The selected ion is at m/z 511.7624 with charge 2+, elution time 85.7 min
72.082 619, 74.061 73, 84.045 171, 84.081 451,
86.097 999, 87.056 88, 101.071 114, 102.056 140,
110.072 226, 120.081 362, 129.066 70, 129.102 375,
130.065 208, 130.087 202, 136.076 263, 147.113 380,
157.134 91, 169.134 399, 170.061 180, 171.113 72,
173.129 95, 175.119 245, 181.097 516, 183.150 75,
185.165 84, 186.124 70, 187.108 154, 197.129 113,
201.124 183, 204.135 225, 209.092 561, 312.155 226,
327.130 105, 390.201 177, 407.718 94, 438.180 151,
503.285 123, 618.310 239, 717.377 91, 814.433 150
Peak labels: 72.08 imm. V; 84.05 a1; 84.08 imm. K-NH3; 86.10 imm. L/I; 101.07 imm. Q; 102.06 imm. E; 129.10 y1-H2O; 130.09 y1-NH3; 147.11 y1; 169.13 int. PV-CO; 171.11 int. LG; 181.10 a2; 186.12 y2-H2O; 187.11 y2-NH3; 197.13 int. PV; 204.14 y2; 209.09 b2; 312.16 int. PVD; 390.20 y4; 407.72 y8++; 503.29 y5; 618.31 y6; 717.38 y7; 814.43 y8
Suggested sequence: [Gln->pyro-Glu]-QPPVDLGEGK (99%)
PTMs: cyclisation to pyroglutamate on the N-terminus; Calculated mass: 1021.5080 Da; Bond coverage: 7 of 9

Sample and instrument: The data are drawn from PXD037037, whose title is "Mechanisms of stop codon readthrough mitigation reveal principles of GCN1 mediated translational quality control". Species listed for the study: Caenorhabditis elegans and Homo sapiens. Digestion of the proteins employed trypsin. Precursors were fragmented using HCD; instrument: Q Exactive HF.